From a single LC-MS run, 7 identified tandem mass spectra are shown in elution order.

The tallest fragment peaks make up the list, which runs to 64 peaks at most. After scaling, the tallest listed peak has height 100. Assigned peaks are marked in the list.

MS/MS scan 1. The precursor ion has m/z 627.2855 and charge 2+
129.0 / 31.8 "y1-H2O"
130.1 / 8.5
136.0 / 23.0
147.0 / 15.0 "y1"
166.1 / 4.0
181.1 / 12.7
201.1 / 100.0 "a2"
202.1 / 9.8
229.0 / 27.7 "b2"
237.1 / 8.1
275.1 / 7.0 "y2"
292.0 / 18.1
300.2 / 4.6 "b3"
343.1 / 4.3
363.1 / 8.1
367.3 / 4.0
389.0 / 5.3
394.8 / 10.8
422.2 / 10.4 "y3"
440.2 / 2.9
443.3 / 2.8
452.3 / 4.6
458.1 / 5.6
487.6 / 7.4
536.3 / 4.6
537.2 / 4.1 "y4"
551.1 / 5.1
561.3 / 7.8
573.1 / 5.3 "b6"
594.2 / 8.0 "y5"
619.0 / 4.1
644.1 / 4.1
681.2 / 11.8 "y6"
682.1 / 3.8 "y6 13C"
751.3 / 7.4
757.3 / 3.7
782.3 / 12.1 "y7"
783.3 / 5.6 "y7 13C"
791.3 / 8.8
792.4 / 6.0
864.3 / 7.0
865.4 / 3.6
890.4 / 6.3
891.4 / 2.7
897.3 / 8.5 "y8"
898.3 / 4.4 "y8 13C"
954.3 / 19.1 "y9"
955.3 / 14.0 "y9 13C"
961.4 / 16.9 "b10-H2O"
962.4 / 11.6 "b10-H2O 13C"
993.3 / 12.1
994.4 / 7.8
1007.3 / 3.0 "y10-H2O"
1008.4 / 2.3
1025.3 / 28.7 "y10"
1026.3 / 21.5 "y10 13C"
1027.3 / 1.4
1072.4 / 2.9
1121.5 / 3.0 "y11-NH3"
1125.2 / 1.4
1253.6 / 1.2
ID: DIAGDTSGDFQK (confidence 0.99)
Elemental formula: C52H80N14O22; Mass error: -0.6 ppm; Backbone bonds with an ion: 10 of 11

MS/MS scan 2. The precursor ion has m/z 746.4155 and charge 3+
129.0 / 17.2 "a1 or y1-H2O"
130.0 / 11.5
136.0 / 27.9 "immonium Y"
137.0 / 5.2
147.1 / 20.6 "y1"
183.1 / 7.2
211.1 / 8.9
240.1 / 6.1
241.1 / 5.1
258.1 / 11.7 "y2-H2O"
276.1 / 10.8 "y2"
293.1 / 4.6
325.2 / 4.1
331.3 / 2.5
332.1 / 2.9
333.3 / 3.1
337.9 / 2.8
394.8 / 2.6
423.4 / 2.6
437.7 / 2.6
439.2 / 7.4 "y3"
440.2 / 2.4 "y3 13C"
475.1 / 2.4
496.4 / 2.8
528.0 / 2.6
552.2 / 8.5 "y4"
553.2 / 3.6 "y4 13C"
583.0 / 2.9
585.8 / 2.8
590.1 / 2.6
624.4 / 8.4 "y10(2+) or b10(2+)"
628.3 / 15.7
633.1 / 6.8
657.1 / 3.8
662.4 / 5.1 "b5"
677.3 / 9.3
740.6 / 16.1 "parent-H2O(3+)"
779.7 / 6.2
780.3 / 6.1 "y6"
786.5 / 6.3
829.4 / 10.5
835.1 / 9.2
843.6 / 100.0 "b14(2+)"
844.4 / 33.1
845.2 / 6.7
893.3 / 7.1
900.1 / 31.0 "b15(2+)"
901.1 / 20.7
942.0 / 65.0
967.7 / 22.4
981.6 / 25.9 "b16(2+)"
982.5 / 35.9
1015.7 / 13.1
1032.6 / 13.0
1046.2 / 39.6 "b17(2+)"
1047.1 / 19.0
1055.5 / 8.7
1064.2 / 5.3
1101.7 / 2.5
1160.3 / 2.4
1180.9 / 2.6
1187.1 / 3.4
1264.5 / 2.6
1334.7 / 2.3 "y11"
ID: RIQTYLQSTRPIIDLYEK (confidence 0.99)
Elemental formula: C101H165N27O30; Mass error: +1.4 ppm; Backbone bonds with an ion: 7 of 17

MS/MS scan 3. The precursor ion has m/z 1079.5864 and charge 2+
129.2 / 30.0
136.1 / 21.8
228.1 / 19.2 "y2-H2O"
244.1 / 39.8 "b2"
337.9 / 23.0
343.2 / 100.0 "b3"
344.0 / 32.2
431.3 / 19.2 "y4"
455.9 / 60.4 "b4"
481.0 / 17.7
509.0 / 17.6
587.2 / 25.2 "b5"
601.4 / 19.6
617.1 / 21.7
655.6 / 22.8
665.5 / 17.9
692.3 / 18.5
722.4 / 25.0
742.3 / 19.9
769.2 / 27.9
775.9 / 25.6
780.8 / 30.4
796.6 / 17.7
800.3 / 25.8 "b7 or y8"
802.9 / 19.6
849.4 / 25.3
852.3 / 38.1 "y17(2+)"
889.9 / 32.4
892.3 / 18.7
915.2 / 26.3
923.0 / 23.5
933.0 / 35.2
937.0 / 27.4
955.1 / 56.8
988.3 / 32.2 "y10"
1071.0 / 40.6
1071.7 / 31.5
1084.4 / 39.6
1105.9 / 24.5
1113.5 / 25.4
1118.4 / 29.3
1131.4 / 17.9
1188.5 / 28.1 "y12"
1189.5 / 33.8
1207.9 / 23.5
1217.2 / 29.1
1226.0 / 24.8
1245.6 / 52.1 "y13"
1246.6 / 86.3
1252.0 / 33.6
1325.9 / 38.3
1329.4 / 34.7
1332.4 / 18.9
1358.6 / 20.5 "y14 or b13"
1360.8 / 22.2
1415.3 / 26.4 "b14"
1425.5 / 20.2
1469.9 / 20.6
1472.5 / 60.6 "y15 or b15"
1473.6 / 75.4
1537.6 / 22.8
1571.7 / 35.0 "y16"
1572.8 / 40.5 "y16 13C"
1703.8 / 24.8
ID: NEVLMVNIGSLSTGGRVNAVK (confidence 0.99)
Elemental formula: C91H160N28O30S; Mass error: +0.3 ppm; Backbone bonds with an ion: 9 of 20

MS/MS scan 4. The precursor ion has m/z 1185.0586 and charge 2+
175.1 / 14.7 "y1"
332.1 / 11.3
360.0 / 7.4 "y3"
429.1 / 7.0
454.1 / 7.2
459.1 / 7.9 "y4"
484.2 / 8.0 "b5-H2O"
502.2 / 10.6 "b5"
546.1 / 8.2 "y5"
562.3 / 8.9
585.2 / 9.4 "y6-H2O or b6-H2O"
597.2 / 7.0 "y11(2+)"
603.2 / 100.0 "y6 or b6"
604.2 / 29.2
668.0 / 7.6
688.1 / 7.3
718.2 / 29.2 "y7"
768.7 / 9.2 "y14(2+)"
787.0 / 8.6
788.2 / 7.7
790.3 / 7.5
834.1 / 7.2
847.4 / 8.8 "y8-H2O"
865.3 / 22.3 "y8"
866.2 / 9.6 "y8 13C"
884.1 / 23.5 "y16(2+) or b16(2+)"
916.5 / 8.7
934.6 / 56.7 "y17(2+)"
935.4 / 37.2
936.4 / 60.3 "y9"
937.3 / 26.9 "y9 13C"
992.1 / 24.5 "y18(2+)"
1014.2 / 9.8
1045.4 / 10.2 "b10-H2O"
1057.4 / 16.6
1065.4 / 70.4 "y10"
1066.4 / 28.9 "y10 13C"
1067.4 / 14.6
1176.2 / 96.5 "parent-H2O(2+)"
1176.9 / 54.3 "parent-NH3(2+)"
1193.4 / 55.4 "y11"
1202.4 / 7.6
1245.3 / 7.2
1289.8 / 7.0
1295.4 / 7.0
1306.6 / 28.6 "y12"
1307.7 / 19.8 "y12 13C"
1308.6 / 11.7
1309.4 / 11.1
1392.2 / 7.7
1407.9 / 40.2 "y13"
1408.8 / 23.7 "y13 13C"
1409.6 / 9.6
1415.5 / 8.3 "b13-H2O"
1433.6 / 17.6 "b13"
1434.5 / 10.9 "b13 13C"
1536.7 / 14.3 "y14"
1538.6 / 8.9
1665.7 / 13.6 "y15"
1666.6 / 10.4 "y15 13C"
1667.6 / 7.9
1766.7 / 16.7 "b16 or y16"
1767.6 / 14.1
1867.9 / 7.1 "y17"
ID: GLSEDTTEETLKEAFDGSVNAR (confidence 0.99)
Elemental formula: C98H157N27O41; Mass error: -0.2 ppm; Backbone bonds with an ion: 15 of 21

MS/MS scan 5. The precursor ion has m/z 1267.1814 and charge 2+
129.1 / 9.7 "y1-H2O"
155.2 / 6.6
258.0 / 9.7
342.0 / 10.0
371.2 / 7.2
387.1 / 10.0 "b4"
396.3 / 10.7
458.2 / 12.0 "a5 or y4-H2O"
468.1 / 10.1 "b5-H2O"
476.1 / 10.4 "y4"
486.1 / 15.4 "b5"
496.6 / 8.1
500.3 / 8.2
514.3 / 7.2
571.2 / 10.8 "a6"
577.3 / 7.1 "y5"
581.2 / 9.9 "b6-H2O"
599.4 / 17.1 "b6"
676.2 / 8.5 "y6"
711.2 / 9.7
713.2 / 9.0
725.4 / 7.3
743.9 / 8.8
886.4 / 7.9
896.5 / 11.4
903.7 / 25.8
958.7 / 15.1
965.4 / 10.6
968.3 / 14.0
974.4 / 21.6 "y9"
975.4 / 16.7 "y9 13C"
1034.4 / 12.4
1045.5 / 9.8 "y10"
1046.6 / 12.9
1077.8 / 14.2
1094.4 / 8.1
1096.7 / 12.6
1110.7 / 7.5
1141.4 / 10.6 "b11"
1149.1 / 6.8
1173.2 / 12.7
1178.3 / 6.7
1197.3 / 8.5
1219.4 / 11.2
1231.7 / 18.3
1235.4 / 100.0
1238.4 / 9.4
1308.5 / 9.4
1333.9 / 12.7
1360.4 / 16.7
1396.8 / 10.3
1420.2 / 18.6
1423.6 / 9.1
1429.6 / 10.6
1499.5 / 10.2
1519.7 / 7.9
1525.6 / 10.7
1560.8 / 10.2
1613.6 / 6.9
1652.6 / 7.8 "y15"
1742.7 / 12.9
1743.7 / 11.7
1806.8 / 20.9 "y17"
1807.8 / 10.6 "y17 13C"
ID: VETGVLKPGM[+15.9949]IVTFAPSNVTTEVK (confidence 0.98)
Elemental formula: C113H189N27O36S; Mass error: -1.1 ppm; Backbone bonds with an ion: 11 of 23

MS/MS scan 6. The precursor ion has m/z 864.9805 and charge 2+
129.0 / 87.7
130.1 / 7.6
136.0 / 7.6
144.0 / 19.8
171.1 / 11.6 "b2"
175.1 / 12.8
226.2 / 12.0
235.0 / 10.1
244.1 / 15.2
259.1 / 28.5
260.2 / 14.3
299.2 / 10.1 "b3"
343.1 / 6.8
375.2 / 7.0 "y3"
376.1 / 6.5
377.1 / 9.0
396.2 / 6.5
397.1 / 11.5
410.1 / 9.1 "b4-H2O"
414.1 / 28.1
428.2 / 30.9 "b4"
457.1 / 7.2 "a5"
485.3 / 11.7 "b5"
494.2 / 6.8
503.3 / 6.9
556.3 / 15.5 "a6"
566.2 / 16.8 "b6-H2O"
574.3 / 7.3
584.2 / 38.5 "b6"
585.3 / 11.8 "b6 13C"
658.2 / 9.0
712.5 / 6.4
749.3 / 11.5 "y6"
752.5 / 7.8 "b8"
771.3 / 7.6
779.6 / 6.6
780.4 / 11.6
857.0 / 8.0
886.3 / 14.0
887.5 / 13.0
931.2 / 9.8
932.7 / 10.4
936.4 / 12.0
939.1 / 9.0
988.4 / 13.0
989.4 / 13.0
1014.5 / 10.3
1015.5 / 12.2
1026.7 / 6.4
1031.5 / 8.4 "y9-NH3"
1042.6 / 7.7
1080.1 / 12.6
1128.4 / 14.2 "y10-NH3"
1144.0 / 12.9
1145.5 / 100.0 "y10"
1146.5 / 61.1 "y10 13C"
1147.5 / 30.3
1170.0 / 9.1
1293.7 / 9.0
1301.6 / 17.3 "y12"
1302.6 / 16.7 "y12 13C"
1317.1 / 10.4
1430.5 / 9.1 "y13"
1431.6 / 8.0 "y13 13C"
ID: GLKEGVPALDNFLDKL (confidence 0.99)
Elemental formula: C79H129N19O24; Mass error: +0.4 ppm; Backbone bonds with an ion: 8 of 15

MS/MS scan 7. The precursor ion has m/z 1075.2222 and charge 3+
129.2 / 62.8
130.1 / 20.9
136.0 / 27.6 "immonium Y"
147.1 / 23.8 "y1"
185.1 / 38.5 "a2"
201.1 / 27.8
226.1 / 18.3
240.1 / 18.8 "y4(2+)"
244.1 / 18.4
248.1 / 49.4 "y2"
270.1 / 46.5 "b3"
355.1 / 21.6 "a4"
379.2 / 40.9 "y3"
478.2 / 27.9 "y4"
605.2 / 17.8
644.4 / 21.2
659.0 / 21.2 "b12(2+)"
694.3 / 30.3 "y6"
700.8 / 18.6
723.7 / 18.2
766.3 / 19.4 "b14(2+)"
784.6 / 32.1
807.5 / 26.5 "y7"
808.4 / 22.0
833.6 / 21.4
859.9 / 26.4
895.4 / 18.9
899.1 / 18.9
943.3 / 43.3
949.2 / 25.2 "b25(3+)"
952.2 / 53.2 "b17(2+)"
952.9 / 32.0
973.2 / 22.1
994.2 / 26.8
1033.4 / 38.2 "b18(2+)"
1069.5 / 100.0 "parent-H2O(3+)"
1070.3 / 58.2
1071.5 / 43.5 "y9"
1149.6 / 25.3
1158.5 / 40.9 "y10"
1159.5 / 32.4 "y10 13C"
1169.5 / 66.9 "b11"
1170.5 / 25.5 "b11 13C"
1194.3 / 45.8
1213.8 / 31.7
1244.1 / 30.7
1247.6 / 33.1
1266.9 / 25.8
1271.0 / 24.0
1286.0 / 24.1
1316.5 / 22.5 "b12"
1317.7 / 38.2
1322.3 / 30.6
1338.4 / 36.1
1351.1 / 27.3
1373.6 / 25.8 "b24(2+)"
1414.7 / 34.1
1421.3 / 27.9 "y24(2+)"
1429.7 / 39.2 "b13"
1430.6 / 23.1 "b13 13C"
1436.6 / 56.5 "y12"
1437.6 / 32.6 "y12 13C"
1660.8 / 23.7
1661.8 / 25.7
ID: LVGIVTSRDIDFLTEKDYSTYLSEVMTK (confidence 0.99)
Elemental formula: C144H231N33O48S; Mass error: +2.4 ppm; Backbone bonds with an ion: 16 of 27; Protein match: Inosine-5'-monophosphate dehydrogenase (impdh1.L, A0A8J1MIL3); Taxon: Xenopus laevis

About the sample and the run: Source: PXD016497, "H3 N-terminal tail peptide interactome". The specimen is from Xenopus laevis. Conditions of this sample: material: egg extract; extract: biotinylated H3.3 N-terminal tail peptide pull-down, streptavidin beads. enzyme=trypsin. The spectra come from Orbitrap Fusion, and fragmentation was by HCD. Fragment masses are of low resolution, good to about 0.5 m/z.